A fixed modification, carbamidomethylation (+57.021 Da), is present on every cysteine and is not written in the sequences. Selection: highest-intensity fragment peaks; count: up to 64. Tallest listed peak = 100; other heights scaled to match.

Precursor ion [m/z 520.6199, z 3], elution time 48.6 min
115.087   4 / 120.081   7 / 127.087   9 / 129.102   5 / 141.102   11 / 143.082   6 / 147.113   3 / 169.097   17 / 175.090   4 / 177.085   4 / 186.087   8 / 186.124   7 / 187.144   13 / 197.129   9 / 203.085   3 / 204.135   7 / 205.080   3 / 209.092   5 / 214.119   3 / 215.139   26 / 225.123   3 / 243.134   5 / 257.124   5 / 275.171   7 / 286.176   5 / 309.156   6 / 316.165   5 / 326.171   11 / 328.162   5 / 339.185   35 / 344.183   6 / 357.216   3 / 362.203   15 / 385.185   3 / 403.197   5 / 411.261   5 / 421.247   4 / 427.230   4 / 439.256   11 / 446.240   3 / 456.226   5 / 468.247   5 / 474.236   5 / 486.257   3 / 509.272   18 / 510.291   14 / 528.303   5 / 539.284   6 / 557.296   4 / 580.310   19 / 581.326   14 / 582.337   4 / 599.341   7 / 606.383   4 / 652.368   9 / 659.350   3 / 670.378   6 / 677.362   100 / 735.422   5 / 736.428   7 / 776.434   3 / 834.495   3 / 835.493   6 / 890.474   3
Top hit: EITIAAANVPAFSAGK
Certainty: 0.99
Next best: none
Modified residues: none
Chemical formula: C70H114N18O22
Theoretical neutral mass: 1558.8355 Da
Mass error: +1.5 ppm
Intensity explained: 79%
Bond coverage: 13 of 15
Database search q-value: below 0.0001
Species: Photorhabdus laumondii
Neutral mass: 1558.838 Da
Order taken from the database: E1-I2, I4-A5
Identified fragments: 677.362 y7, 339.185 y7++, 215.139 a2, 580.310 y6, 509.272 y5, 169.097 internal PA, 362.203 y4, 510.291 b5-H2O, 581.326 b6-H2O, 439.256 b4-H2O, 141.102 internal PA-CO, 326.171 b3-H2O, 197.129 internal VP, 652.368 b7-H2O, 186.087 internal AN, 120.081 imm F, 599.341 b6, 204.135 y2, 186.124 y2-H2O, 275.171 y3, 670.378 b7, 143.082 internal AA, 344.183 b3, 316.165 internal PAF, 129.102 y1-H2O, 328.162 internal AAAN, 257.124 internal AAN, 528.303 b5, 474.236 internal PAFSA, 243.134 b2, 403.197 internal PAFS, 286.176 internal TIA, 582.337 b6-H2O isotope, 115.087 internal AA-CO, 776.434 y8, 214.119 internal NV, 890.474 y9, 225.123 b2-H2O, 147.113 y1, 357.216 internal TIAA

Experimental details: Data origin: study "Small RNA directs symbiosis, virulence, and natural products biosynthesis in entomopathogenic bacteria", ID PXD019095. This sample is of Photorhabdus laumondii origin. The study examines how the Hfq-dependent small RNA ArcZ controls specialized metabolite production in entomopathogenic bacteria by base-pairing with the mRNA of the repressor HexA. Label-free proteomics of bacterial cell pellets was used alongside transcriptomics to describe the regulon. Enzymatic digestion was performed using trypsin. Spectra were acquired on Q Exactive.